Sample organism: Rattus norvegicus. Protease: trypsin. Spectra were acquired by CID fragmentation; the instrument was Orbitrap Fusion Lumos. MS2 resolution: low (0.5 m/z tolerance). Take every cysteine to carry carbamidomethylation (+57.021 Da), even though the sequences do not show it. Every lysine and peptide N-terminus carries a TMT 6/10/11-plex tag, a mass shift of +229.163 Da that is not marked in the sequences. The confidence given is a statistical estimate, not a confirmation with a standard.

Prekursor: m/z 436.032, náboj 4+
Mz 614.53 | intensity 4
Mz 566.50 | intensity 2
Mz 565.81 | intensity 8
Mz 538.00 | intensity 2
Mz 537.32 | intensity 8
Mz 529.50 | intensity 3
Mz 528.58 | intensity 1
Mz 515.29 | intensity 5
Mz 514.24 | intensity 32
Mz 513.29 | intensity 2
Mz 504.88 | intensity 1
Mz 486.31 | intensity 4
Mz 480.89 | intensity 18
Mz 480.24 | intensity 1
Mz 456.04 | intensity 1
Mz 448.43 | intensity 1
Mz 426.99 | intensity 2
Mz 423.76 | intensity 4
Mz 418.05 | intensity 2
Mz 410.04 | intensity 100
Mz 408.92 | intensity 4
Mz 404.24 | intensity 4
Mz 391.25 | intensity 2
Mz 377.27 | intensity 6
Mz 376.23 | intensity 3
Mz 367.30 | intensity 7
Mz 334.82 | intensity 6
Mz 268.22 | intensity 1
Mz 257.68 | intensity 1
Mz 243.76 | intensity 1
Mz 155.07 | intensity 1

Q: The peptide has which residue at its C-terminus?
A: K, lysine.

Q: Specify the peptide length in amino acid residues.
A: Its length is 9 residues.

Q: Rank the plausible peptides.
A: FHPGINLKK
Probability correct: 99%

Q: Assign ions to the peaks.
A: 376.23 [y1 +K]; 367.30 [y2 2+ +K]; 423.76 [y3 2+ +L]; 480.89 [y4 2+ +N]; 537.32 [y5 2+ +I]; 565.81 [y6 2+ +G]; 614.53 [y7 2+ +P]; 410.04 [y7 3+]; 377.27 [b1 +F]; 514.24 [b2 +H]; 334.82 [b4 2+ +PG]; 391.25 [b5 2+ +I]; 486.31 [a2]; 515.29 [b2 M+1]

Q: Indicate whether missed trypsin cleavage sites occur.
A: Cleavage was missed after K8, for a total of 1.

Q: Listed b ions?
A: b1, b2, b4 and b5.